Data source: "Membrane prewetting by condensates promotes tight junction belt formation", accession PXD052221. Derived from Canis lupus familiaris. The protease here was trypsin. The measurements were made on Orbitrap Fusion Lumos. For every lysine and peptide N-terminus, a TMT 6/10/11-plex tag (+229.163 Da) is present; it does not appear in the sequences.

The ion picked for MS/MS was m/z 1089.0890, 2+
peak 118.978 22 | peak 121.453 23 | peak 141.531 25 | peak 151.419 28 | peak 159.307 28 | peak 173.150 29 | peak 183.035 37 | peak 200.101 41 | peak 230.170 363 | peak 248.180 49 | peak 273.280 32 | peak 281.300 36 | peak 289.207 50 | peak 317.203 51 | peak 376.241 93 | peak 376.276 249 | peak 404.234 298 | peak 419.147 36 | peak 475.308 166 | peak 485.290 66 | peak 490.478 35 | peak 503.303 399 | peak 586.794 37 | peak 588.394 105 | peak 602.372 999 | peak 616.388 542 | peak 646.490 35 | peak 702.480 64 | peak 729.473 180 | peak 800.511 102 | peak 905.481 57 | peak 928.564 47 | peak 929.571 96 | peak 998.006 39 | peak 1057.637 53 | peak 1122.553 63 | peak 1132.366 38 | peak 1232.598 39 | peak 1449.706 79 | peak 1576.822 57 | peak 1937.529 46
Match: SSVLIAQQTDTSDPEK
Assignment confidence: 99%
Formula: C87[13C]8H159N21[15N]2O34 | Calculated mass: 2176.1629 Da | Precursor mass error: +0.3 ppm | Share of listed intensity explained: 79% | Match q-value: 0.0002
Fragment assignments:
peak 118.978 22 [?] | peak 121.453 23 [?] | peak 141.531 25 [?] | peak 151.419 28 [?] | peak 159.307 28 [?] | peak 173.150 29 [?] | peak 183.035 37 [?] | peak 200.101 41 [int(AQ)] | peak 230.170 363 [tag ion] | peak 248.180 49 [?] | peak 273.280 32 [?] | peak 281.300 36 [?] | peak 289.207 50 [a1] | peak 317.203 51 [b1] | peak 376.241 93 [a2] | peak 376.276 249 [y1] | peak 404.234 298 [b2] | peak 419.147 36 [?] | peak 475.308 166 [a3] | peak 485.290 66 [b3-H2O] | peak 490.478 35 [?] | peak 503.303 399 [b3] | peak 586.794 37 [?] | peak 588.394 105 [a4] | peak 602.372 999 [y3] | peak 616.388 542 [b4] | peak 646.490 35 [?] | peak 702.480 64 [?] | peak 729.473 180 [b5] | peak 800.511 102 [b6] | peak 905.481 57 [y6] | peak 928.564 47 [b7] | peak 929.571 96 [?] | peak 998.006 39 [?] | peak 1057.637 53 [?] | peak 1122.553 63 [?] | peak 1132.366 38 [?] | peak 1232.598 39 [?] | peak 1449.706 79 [?] | peak 1576.822 57 [?] | peak 1937.529 46 [?]